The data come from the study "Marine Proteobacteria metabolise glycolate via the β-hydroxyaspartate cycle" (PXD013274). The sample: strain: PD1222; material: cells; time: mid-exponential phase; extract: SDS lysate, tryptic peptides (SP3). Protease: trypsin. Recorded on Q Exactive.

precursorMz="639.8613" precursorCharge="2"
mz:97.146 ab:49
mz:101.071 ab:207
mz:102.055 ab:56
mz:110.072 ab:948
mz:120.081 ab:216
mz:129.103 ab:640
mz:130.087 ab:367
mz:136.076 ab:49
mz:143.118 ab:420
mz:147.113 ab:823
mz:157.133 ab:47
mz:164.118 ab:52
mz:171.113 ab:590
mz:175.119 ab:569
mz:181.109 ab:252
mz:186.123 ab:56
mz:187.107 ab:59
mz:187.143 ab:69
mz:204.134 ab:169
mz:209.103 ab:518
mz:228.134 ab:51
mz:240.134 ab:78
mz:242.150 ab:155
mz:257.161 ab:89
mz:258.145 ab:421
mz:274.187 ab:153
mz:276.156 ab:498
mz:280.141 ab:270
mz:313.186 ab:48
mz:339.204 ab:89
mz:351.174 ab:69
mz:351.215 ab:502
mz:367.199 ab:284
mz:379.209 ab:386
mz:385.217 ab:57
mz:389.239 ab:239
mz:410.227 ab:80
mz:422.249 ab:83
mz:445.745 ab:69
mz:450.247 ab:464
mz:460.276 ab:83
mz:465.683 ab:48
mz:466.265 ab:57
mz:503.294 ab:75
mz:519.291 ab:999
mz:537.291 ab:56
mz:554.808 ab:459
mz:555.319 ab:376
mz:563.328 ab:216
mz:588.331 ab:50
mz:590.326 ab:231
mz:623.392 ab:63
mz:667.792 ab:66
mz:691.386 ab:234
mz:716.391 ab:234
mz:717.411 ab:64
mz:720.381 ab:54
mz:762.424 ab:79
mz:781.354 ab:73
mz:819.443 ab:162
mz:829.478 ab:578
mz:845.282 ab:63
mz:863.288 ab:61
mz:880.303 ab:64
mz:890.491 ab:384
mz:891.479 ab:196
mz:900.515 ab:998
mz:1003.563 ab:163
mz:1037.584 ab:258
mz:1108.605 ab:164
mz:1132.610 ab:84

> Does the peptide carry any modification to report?
No, none to report.

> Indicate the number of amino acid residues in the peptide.
The peptide is 12 residues long.

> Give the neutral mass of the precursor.
1277.708 Da, found by subtracting 1.00728 from the m/z and multiplying the difference by 2.

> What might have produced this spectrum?
VAAHALQQALEK
Match probability: 0.99
Also possible: none

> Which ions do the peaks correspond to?
101.071,Q immonium
102.055,E immonium
110.072,H immonium
129.103,y1-H2O
130.087,y1-NH3
143.118,a2
147.113,y1
171.113,b2
181.109,internal-AH-CO
209.103,internal-AH
242.150,b3
258.145,y2-H2O
276.156,y2
280.141,internal-AAH
313.186,internal-ALQ
351.215,a4
379.209,b4
389.239,y3
410.227,b8++
422.249,a5
445.745,b9++
450.247,b5
460.276,y4
519.291,y9++
554.808,y10++
563.328,b6
588.331,y5
590.326,y11++
691.386,b7
716.391,y6
819.443,b8
829.478,y7
890.491,b9
900.515,y8
1003.563,b10
1037.584,y9
1108.605,y10
1132.610,b11